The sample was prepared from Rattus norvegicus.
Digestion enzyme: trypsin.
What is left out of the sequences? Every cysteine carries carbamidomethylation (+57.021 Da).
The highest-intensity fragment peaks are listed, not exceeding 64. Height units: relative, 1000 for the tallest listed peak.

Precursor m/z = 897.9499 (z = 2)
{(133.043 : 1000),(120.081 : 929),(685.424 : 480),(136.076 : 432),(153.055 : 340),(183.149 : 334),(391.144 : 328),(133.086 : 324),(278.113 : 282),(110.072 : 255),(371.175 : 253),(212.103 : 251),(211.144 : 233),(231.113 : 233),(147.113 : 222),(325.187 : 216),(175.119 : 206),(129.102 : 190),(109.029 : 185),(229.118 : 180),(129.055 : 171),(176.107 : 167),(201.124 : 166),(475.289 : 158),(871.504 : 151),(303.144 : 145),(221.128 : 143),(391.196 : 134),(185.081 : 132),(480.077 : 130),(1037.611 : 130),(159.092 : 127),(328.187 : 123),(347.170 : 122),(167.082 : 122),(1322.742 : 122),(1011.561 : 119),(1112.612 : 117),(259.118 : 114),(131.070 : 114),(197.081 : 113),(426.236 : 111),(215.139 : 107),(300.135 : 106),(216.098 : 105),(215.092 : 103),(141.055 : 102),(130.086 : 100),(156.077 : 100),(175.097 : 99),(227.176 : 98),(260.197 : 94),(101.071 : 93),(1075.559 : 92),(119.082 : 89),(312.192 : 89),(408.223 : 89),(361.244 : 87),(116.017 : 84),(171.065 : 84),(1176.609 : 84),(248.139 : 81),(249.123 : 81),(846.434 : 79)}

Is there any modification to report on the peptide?
Yes, it bears oxidation on M8.

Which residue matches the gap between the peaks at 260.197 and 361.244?
The residue matching the gap of 101.047 is threonine (T), residue mass 101.048.

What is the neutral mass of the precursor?
In daltons, 1793.885, from (m/z − 1.00728) × 2.

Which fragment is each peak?
imm. F	120.081
y1-H2O	129.102
y1-NH3	130.086
imm. C(cam)	133.043
y1	147.113
imm. W	159.092
a2	221.128
b2-H2O	231.113
b2	249.123
y2	260.197
internal-PLT	312.192
internal-PIN	325.187
y3	361.244
internal-CPL	371.175
b3-H2O	391.144
internal-PINT	426.236
y4	475.289
y6	685.424
y7	871.504
y9-CH4SO	1011.561
y9	1075.559
y10-CH4SO	1112.612
y10	1176.609
y12-CH4SO	1322.742

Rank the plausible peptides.
#1 FTCPLTGM(ox)WPINTLK (secure)

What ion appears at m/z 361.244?
The ion at m/z 361.244 is y3, corresponding to the last 3 residues (TLK), charge 1+.

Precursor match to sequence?
The calculated value is m/z 897.9495, and the resulting error is +0.4 ppm.

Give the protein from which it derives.
Beta-2-glycoprotein 1 (Apoh, A6HK92), residues 64 to 78.